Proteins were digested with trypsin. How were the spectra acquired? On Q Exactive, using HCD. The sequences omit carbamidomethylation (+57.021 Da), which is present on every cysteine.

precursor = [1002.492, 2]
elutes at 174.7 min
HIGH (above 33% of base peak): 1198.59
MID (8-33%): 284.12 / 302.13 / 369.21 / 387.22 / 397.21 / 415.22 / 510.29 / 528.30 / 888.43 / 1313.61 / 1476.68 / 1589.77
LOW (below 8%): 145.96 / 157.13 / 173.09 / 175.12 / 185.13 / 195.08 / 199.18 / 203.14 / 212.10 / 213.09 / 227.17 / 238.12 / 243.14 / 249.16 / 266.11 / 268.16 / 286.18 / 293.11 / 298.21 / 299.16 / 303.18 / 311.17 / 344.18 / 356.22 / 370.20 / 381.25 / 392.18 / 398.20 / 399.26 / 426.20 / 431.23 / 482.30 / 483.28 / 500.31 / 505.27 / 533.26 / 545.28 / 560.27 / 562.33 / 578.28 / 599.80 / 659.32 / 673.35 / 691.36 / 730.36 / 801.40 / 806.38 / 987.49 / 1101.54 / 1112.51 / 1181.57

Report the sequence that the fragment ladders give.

From precursor m/z 1002.492 and charge 2+, the neutral mass comes to 2002.969 Da.

Reading from the C-terminal end, the y series starts at water plus a proton (19.018):
y1 175.12: +156.10 = R
y2 303.18: +128.06 = Q
y3 431.23: +128.05 = Q
y4 545.28: +114.05 = N
y5 659.32: +114.04 = N
y6 730.36: +71.04 = A
y7 801.40: +71.04 = A
y8 888.43: +87.03 = S
y9 987.49: +99.06 = V
y10 1101.54: +114.05 = N
y11 1198.59: +97.05 = P
y12 1313.61: +115.02 = D
y13 1476.68: +163.07 = Y
y14 1589.77: +113.09 = L/I
MH+ minus the last y ion: 414.21 = an open gap

For the b series, read from the N-terminus and start from a proton (1.007):
b ion 302.13: +301.12 = a gap that could be D + W
b ion 415.22: +113.09 = L/I
b ion 528.30: +113.08 = L/I
b ion 691.36: +163.06 = Y

These steps get as far as {301.12}LLYDPNVSAANNQQR, leaving the gaps open. Read L as L or I.

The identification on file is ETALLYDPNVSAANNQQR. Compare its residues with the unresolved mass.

301.12 = ETA (calculated 301.127)
Peptide mass: 2002.971 Da (calculated).

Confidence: 99%
Marked peaks:
internal AL-CO: 157.13
internal TA: 173.09
y1: 175.12
internal AL: 185.13
internal LL-CO: 199.18
internal PN: 212.10
b2-H2O: 213.09
internal LL: 227.17
internal TAL-H2O: 268.16
b3-H2O: 284.12
internal TAL: 286.18
internal ALL: 298.21
b3: 302.13
y2: 303.18
internal PNV: 311.17
a4: 387.22
internal LYD: 392.18
b4-H2O: 397.21
internal PNVS: 398.20
internal TALL: 399.26
b4: 415.22
internal DPNV: 426.20
y3: 431.23
a5: 500.31
internal LLYD: 505.27
b5-H2O: 510.29
b5: 528.30
y4: 545.28
y11(2+): 599.80
y5: 659.32
b6-H2O: 673.35
b6: 691.36
y6: 730.36
y7: 801.40
y8: 888.43
y9: 987.49
y10: 1101.54
y11-NH3: 1181.57
y11: 1198.59
y12: 1313.61
y13: 1476.68
y14: 1589.77